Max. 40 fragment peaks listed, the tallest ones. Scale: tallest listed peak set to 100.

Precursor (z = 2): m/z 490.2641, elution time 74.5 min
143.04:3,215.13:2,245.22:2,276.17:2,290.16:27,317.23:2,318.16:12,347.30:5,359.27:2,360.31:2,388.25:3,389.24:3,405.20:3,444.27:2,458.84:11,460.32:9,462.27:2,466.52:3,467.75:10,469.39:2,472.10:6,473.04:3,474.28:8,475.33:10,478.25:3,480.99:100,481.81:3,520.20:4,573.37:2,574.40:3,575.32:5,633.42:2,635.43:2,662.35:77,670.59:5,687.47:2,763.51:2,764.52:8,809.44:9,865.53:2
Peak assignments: 276.17 y2 | 347.30 y3 | 460.32 y4 | 575.32 y5 | 662.35 y6 | 809.44 y7 | 318.16 b2 | 405.20 b3 | 520.20 b4 | 633.42 b5 | 143.04 a1 | 290.16 a2 | 480.99 prec-H2O²⁺
Best match: (cam)-LFSDIATR - likely

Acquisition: Organism of origin: Bacillus subtilis subsp. subtilis str. 168. Conditions of this sample: strain: 168 trp+; material: cells; extract: trypsin digest; method: LTQ Orbitrap Elite, CID. Enzyme: trypsin. Fragmented using CID. Fragment masses are of low resolution, good to about 0.5 m/z.